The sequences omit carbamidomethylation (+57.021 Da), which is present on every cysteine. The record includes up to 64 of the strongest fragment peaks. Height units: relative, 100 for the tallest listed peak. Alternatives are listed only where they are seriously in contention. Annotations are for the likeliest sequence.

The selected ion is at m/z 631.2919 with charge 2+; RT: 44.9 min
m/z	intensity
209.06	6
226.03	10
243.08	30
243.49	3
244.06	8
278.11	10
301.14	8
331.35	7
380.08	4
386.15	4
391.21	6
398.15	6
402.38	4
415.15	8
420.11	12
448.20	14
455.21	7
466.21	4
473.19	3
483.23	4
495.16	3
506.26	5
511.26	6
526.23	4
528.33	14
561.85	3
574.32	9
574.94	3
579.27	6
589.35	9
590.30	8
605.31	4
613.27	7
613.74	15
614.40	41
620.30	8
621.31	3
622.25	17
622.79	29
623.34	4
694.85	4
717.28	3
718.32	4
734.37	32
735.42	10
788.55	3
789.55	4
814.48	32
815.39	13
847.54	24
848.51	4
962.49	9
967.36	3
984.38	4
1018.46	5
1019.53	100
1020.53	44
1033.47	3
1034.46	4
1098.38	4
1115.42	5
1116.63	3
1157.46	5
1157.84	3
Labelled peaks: 226.03 is b2-NH3, 243.08 is b2, 278.11 is y2, 391.21 is y3, 398.15 is b4-NH3, 415.15 is b4, 506.26 is y4, 511.26 is b5-NH3, 528.33 is b5, 574.32 is y10²⁺, 620.30 is y5, 621.31 is y5 13C, 622.25 is precursor-H2O²⁺, 717.28 is y6-NH3, 734.37 is y6, 735.42 is y6 13C, 847.54 is y7, 848.51 is y7 13C, 962.49 is y8, 967.36 is b9-NH3, 984.38 is b9, 1019.53 is y9, 1020.53 is y9 13C, 1098.38 is b10-NH3, 1115.42 is b10
ID: NQGDINNDIMK, 99%
Modified residues: none
Elemental formula: C50H84N16O20S
Theoretical neutral mass: 1260.5769 Da
Share of listed intensity explained: 55%
Bonds covered: 10 of 10
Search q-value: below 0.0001
Protein: J domain-containing protein (AB1Y20_017346, A0AB34JP33)
Species: Prymnesium parvum
Neutral mass: 1260.569 Da

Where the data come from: The biological source of the sample is Prymnesium parvum. Sample conditions: strain: 12B1; material: lyophilized cell pellet; extract: tryptic peptides (urea/SDS lysate). Digestion protease: trypsin. Acquisition: CID on Orbitrap Fusion. Fragment masses are of low resolution, good to about 0.5 m/z.